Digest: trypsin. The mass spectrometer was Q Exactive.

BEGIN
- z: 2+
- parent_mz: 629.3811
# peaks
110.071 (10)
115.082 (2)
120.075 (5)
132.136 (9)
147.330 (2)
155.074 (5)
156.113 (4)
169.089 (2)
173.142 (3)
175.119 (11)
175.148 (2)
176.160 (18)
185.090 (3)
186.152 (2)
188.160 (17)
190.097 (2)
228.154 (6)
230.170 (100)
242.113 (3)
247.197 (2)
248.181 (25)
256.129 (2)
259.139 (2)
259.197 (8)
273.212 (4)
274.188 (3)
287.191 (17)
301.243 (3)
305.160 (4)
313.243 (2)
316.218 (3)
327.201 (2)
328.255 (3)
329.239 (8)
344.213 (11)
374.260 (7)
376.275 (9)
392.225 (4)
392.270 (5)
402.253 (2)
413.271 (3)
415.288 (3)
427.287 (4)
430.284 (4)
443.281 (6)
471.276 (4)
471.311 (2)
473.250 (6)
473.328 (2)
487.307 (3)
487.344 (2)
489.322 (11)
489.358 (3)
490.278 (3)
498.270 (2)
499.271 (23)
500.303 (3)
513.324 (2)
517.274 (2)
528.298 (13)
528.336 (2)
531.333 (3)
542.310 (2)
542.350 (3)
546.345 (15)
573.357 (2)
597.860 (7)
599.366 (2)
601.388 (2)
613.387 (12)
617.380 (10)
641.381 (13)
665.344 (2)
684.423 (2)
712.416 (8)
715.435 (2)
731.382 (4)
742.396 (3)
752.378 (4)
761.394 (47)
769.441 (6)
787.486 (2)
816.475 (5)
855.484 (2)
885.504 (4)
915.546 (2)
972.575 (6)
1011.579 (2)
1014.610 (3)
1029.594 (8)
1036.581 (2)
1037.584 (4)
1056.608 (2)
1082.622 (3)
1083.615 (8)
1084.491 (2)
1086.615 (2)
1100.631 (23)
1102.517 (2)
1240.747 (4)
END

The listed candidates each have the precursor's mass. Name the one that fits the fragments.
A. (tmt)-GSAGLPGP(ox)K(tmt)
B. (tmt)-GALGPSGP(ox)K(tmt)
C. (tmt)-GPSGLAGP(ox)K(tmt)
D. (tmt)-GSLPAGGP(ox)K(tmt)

Candidate C.

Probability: 90%
Peak labels: 230.17 tag ion; 259.20 a1; 287.19 b1; 376.28 y1; 443.28 a3; 471.28 b3; 471.31 y2-H2O; 489.32 y2; 500.30 a4; 528.30 b4; 528.34 y3-H2O; 546.35 y3; 613.39 a5; 617.38 y4; 641.38 b5; 684.42 a6; 712.42 b6; 769.44 b7; 787.49 y6